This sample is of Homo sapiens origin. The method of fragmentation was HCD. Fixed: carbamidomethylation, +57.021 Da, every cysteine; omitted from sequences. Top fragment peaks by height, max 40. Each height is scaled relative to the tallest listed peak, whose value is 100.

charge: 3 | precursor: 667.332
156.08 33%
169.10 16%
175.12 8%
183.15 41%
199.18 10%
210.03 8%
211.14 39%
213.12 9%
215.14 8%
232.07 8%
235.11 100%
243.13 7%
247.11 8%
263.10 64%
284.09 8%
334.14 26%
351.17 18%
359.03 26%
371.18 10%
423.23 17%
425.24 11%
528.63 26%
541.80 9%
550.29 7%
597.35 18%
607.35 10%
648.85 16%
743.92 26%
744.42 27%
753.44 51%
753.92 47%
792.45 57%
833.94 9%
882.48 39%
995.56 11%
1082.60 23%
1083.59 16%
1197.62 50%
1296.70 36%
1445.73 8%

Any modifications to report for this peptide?
No.

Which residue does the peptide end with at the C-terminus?
Residue: arginine (R).

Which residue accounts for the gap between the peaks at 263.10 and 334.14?
The residue matching the gap of 71.04 is alanine (A), residue mass 71.04.

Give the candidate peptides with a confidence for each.
DFACPIVDSIEGVTHALR [0.99]

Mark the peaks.
175.12: y1 | 597.35: y5 | 753.44: y7 | 882.48: y8 | 995.56: y9 | 1082.60: y10 | 541.80: y10^2+ | 1197.62: y11 | 1296.70: y12 | 648.85: y12^2+ | 753.92: y14^2+ | 833.94: y15^2+ | 263.10: b2 | 334.14: b3 | 235.11: a2 | 183.15: PI-CO internal | 211.14: PI internal | 215.14: IE-CO internal | 232.07: AC internal | 243.13: IE internal | 371.18: CPI internal | 423.23: THAL internal | 425.24: PIVD internal

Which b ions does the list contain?
b2 and b3.

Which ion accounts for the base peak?
m/z 235.11 is identified as a2, representing the first 2 residues (DF), charge 1+, minus CO.

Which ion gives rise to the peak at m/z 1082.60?
At m/z 1082.60 the ion is y10, which denotes the last 10 residues (SIEGVTHALR), charge 1+.